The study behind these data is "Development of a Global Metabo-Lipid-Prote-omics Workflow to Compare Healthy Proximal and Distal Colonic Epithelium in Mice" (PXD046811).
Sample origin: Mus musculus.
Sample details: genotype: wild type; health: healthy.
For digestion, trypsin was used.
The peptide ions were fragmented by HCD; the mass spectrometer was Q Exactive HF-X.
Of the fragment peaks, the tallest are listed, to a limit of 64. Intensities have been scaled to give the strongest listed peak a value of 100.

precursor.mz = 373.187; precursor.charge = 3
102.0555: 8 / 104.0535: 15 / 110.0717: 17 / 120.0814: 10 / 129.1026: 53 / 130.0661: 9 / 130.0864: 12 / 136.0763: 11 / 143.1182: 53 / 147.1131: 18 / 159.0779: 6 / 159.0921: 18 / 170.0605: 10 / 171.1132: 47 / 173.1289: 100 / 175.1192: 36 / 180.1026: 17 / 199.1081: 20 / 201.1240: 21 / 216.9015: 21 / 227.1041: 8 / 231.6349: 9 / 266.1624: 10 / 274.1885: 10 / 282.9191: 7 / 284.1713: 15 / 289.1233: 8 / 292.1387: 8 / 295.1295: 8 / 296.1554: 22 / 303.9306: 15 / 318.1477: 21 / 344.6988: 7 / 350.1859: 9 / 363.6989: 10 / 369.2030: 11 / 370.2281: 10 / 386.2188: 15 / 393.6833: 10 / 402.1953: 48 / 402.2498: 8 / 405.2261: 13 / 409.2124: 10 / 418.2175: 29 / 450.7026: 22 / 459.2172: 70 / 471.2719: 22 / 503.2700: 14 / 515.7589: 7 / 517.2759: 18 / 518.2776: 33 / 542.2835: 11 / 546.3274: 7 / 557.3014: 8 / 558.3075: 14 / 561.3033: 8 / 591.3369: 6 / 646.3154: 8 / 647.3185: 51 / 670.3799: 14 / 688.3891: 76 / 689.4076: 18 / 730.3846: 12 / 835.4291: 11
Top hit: SLNPDEMRR 0.99
Calculated monoisotopic mass: 1116.5346 Da | Backbone bonds with an ion: 6 of 8 | Protein: Importin subunit alpha-5 (Kpna1, Q60960) | Taxon: Mus musculus
Annotation: {"E immonium": 102.0555, "M immonium": 104.0535, "a2": 173.1289, "y1": 175.1192, "b2": 201.1240, "y3 2+": 231.6349, "y4 2+": 296.1554, "y6-NH3 2+": 393.6833, "y6 2+": 402.1953, "y7-NH3 2+": 450.7026, "y7 2+": 459.2172, "y8 2+": 515.7589}